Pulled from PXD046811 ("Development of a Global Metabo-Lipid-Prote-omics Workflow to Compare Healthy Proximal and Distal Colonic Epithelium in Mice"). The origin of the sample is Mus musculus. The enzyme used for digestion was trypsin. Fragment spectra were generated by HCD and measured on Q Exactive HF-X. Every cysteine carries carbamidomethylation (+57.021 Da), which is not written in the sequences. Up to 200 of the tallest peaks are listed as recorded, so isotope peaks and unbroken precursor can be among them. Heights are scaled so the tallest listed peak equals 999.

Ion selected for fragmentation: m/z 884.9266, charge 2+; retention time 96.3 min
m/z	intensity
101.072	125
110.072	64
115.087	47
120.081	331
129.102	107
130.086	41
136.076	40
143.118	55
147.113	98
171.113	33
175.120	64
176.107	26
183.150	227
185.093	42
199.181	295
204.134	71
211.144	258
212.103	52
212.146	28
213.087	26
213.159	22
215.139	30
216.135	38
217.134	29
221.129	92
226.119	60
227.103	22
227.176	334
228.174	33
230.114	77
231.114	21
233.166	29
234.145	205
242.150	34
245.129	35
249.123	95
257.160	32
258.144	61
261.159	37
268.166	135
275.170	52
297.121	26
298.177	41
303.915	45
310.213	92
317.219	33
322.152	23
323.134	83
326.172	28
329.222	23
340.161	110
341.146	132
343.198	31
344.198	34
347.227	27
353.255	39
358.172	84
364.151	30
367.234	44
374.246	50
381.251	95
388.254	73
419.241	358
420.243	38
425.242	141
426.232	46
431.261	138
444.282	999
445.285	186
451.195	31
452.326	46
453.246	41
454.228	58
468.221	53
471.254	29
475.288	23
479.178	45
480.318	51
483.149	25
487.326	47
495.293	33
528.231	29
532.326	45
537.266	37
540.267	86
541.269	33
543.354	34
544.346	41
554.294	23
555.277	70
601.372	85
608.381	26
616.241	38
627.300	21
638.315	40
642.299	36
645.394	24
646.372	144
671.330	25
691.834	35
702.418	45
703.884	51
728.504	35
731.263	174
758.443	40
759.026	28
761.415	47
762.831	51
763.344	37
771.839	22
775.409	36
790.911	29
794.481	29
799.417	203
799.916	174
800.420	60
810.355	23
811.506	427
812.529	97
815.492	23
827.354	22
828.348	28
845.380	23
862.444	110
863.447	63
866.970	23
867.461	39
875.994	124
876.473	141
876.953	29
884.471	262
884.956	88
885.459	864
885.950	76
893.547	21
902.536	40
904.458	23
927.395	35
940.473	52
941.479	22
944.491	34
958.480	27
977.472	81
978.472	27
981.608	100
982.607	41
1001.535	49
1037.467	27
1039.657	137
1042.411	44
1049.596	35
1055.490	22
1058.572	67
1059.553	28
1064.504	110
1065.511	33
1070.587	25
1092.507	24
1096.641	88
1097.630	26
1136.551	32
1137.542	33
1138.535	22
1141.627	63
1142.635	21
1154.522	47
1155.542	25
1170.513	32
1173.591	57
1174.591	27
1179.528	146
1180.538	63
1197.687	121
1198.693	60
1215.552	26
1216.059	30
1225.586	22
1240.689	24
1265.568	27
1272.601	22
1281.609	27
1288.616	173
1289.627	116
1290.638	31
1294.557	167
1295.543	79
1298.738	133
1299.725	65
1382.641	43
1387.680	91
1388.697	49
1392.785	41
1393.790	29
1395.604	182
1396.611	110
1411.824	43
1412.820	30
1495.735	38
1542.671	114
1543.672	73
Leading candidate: LLFTDDSDSENLPFR
Assignment confidence: firm, 99%
Molecular formula: C78H117N19O28
Theoretical neutral mass: 1767.8315 Da
Mass error: +4.0 ppm
Explained intensity: 21%
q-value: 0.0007
Residues the ladder does not order: P13-F14
Matched peaks:
  120.081 imm(F)
  175.120 y(1)
  199.181 a(2)
  227.176 b(2)
  364.151 int FTD
  374.246 b(3)
  419.241 y(3)
  420.243 y(3) iso1
  454.228 int ENLP
  475.288 b(4)
  479.178 int FTDD
  532.326 y(4)
  646.372 y(5)
  762.831 y(13)-H2O++
  771.839 y(13)++
  775.409 y(6)
  862.444 y(7)
  863.447 y(7) iso1
  977.472 y(8)
  978.472 y(8) iso1
  1064.504 y(9)
  1065.511 y(9) iso1
  1179.528 y(10)
  1180.538 y(10) iso1
  1294.557 y(11)
  1395.604 y(12)
  1396.611 y(12) iso1
  1542.671 y(13)
  1543.672 y(13) iso1